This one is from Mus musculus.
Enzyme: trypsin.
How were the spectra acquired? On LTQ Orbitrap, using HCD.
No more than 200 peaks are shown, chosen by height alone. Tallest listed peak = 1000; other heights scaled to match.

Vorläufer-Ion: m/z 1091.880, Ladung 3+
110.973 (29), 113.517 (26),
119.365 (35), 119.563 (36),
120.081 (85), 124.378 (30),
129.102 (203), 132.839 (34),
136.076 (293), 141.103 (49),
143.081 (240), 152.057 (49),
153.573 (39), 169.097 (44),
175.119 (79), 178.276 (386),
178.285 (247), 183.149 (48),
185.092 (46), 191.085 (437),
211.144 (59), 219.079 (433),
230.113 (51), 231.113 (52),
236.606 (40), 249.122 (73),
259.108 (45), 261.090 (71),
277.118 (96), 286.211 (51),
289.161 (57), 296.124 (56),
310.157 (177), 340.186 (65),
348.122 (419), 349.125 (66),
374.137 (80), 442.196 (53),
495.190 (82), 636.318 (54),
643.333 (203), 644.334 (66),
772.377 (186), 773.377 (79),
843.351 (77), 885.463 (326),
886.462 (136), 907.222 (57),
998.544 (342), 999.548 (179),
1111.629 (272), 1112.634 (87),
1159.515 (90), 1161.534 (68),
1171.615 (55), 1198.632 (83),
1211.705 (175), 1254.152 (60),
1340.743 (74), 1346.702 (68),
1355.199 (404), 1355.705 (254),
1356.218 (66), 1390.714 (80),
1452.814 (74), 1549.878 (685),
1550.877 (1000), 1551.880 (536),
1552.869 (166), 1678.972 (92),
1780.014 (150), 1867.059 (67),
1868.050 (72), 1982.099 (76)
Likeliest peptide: SMEFAPSEGAGTQDSTKPLEVLLLEK[Biotin]NR
Match confidence: weak, 40%
Other candidates: something unlisted - weak, 60%
Fragment ions:
  120.08 immonium F
  141.10 AP-CO internal
  169.10 AP internal
  175.12 y1
  183.15 PL-CO internal
  185.09 PS internal
  191.09 a2
  211.14 PL internal
  219.08 b2
  230.11 TQ internal
  249.12 EF-CO internal
  259.11 EF-H2O internal
  261.09 ME internal
  277.12 EF internal
  289.16 y2
  340.19 PLE internal
  348.12 b3
  349.13 b3 isotope
  442.20 PSEGA internal
  495.19 b4
  643.33 y3
  644.33 y3 isotope
  772.38 y4
  773.38 y4 isotope
  885.46 y5
  886.46 y5 isotope
  998.54 y6
  999.55 y6 isotope
  1111.63 y7
  1112.63 y7 isotope
  1254.15 y21-NH3²⁺
  1452.81 y10
  1549.88 y11
  1550.88 y11 isotope
  1551.88 y11 2nd isotope